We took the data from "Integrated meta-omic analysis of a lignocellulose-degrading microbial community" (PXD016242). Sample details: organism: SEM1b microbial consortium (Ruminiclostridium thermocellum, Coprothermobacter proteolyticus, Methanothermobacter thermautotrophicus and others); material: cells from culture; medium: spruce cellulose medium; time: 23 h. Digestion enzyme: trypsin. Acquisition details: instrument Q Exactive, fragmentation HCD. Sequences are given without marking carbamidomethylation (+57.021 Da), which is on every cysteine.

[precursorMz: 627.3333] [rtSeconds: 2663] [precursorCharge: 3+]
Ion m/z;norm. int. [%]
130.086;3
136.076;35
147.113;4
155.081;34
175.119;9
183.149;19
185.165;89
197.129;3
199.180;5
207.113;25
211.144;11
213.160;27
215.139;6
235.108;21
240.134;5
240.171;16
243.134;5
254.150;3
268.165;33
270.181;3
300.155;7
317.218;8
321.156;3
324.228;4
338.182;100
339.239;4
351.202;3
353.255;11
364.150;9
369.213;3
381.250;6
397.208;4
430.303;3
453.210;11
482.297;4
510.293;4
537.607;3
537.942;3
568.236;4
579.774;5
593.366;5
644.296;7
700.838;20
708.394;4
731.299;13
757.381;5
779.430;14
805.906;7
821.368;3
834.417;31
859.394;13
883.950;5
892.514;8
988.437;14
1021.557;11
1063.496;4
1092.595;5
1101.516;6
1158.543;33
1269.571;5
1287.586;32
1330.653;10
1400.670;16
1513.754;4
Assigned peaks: y1 (175.119); y2 (338.182); y3 (453.210); y4 (568.236); y5 (731.299); y6 (859.394); y7 (988.437); y8 (1101.516); y9 (1158.543); y9²⁺ (579.774); y10 (1287.586); y10²⁺ (644.296); y11 (1400.670); y11²⁺ (700.838); y12 (1513.754); y12²⁺ (757.381); y13²⁺ (805.906); y13³⁺ (537.607); y14²⁺ (834.417); y15²⁺ (883.950); b2 (213.160); b3 (270.181); y2-NH3 (321.156); y10-H2O (1269.571); a2 (185.165); int GP (155.081); int PI-CO (183.149); int PI (211.144); int IE-CO (215.139); int IE (243.134); int VGP (254.150); int GPI (268.165); int IEG (300.155); int PII (324.228); int GPII (381.250); int PIIEG (510.293); imm. Y (136.076); y13³⁺ 13C (537.942)
Peptide call: IVGPIIEGLEKYDDYR
Match confidence: 99%
Modifications: none
Molecular formula: C86H134N20O27
Precursor mass error: +2.8 ppm
Explained intensity: 77%
Backbone bonds with an ion: 15 of 15
Source protein: Proposed homoserine kinase (Cthe_1292, A3DEZ5)
Neutral mass: 1878.978 Da